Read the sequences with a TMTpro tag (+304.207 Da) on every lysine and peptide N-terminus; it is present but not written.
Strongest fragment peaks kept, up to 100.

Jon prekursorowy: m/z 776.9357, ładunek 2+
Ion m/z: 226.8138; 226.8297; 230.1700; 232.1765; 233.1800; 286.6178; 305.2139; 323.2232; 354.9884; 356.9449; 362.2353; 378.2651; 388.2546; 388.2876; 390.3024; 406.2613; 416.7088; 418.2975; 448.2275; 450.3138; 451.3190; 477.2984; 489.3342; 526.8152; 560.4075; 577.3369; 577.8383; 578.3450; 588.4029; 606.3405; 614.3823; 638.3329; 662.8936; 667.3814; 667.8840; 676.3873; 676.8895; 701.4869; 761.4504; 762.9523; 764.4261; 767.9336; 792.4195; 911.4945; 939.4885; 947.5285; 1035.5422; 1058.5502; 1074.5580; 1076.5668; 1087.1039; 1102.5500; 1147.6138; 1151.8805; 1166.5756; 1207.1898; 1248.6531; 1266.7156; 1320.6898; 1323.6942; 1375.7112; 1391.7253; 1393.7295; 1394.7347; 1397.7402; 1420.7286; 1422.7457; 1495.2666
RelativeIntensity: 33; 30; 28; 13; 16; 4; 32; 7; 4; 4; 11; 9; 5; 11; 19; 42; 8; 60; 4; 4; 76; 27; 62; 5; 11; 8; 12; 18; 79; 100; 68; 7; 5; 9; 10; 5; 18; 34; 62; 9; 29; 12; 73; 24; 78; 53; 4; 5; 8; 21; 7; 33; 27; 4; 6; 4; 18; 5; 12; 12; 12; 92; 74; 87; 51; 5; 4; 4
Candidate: TAEWFYK, almost certain
Calculated monoisotopic mass: 1551.8583 Da
Precursor mass error: -0.9 ppm
Explained intensity: 46%
Cleavages seen: 6 of 6
Measured neutral mass: 1551.857 Da
Annotation:
* 305.2139 = cleaved tag
* 378.2651 = a1
* 406.2613 = b1
* 451.3190 = y1
* 477.2984 = b2
* 578.3450 = a3
* 606.3405 = b3
* 614.3823 = y2
* 761.4504 = y3
* 764.4261 = a4
* 767.9336 = precursor-H2O²⁺
* 792.4195 = b4
* 911.4945 = a5
* 939.4885 = b5
* 947.5285 = y4
* 1074.5580 = a6
* 1076.5668 = y5
* 1102.5500 = b6
* 1147.6138 = y6

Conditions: The sample was digested using trypsin. Instrument | Orbitrap Fusion Lumos.